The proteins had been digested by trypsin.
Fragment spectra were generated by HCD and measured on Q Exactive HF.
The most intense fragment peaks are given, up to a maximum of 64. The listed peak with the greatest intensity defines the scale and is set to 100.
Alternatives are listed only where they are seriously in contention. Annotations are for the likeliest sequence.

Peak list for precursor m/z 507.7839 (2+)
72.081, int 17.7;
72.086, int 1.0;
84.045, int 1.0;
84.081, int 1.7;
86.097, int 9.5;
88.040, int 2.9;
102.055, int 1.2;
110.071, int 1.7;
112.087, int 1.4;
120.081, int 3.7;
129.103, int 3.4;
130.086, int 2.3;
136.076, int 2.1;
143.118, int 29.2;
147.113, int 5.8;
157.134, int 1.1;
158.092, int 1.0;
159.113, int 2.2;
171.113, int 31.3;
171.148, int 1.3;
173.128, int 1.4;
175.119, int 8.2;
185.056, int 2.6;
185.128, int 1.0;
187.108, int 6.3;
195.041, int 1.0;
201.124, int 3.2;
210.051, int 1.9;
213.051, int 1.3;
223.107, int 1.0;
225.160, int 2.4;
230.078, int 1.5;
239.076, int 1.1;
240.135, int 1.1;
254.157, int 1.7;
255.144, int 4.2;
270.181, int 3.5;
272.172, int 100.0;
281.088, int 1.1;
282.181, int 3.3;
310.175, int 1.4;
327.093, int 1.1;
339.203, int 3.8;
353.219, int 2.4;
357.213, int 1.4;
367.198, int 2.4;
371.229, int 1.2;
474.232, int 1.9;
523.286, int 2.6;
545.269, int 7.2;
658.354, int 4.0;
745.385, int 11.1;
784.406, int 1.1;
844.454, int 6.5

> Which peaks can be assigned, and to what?
175.119 y1
272.172 y2
474.232 y4
545.269 y5
658.354 y6
745.385 y7
844.454 y8
171.113 b2
270.181 b3
357.213 b4
158.092 y1-NH3
255.144 y2-NH3
339.203 b4-H2O
143.118 a2
157.134 int. LA-CO
159.113 int. VS-CO
173.128 int. SL-CO
185.128 int. LA
187.108 int. VS
201.124 int. SL
371.229 int. VSLA
72.081 immonium V
86.097 immonium L/I
88.040 immonium D
112.087 immonium R-NH3

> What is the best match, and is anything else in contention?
{"AVVSLASDPR": "almost certain"}

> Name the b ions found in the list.
b2, b3 and b4.